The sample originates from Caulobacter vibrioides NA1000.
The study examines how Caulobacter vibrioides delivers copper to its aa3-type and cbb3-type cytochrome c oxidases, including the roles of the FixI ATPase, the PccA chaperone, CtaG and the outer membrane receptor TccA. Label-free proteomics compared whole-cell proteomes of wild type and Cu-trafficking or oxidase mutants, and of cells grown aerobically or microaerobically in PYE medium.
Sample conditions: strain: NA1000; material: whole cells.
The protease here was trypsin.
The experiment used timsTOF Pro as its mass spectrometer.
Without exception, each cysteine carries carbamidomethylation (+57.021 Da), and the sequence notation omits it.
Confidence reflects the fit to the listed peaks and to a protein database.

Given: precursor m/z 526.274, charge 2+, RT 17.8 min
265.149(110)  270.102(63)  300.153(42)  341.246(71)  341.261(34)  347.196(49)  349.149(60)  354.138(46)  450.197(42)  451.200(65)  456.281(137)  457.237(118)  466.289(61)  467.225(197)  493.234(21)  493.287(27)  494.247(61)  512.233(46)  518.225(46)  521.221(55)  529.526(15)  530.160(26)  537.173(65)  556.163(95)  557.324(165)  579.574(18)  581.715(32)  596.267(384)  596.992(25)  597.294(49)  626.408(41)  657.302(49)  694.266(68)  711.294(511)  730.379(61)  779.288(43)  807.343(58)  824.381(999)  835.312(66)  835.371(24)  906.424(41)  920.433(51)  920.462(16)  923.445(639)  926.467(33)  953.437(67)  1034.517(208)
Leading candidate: KVLDEYER
Confidence: confident
Observed mass: 1050.533 Da; Order not fixed by the main ion series: Y6-R8
Peaks accounted for:
450.197,y3-NH3
456.281,b4
467.225,y3
521.221,int LDEY
596.267,y4
694.266,y5-NH3
711.294,y5
730.379,b6-H2O
807.343,y6-NH3
824.381,y6
906.424,y7-NH3
923.445,y7